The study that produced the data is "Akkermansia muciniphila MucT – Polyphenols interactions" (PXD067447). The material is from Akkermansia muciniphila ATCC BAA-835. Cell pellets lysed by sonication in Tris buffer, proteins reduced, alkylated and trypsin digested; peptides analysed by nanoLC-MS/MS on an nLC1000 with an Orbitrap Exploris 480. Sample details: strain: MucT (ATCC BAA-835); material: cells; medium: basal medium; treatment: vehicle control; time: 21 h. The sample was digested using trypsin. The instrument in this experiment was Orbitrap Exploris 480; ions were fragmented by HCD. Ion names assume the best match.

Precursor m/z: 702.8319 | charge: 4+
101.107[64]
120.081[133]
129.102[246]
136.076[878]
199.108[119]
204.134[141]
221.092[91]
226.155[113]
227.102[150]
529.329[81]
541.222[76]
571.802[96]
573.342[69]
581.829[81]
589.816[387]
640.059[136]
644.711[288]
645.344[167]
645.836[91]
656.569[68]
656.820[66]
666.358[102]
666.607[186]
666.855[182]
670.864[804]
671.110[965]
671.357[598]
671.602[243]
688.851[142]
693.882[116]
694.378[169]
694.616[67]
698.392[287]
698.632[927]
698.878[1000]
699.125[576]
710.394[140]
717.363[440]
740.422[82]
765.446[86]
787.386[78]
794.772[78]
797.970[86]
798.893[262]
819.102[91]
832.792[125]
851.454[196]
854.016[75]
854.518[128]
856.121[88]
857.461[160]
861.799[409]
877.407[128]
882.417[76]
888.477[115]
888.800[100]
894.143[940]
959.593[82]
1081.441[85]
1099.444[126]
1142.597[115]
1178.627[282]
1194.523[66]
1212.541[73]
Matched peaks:
- y2 +GK, 204.134
- y6, 710.394
- y7 +F, 857.461
- y10 +GDI, 1142.597
- y10 2+, 571.802
- y12 2+ +SF, 688.851
- y13 2+ +G, 717.363
- y14 2+ +Y, 798.893
- y24 3+, 882.417
- b2 +YG, 221.092
- b10, 1099.444
- y1-H2O, 129.102
- b10-H2O, 1081.441
- b10-H2O 2+, 541.222
- b11-H2O, 1194.523
- immonium K, 101.107
- immonium F, 120.081
- immonium Y, 136.076
Interpretation: YGDNPHQEASLYGSFGDIFHQLQGK, almost certain
Modifications: none | Monoisotopic mass: 2807.2940 Da | Precursor error: +1.6 ppm | Explained intensity: 23% | Cleavages seen: 10 of 24 | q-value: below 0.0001 | From protein: Bifunctional purine biosynthesis protein PurH (purH, B2URE6) | Residues: 216-240 | Protein's organism: Akkermansia muciniphila | Order not fixed by the main ion series: D3-S10, S14-F15, G16-I18, H20-Q23, G24-K25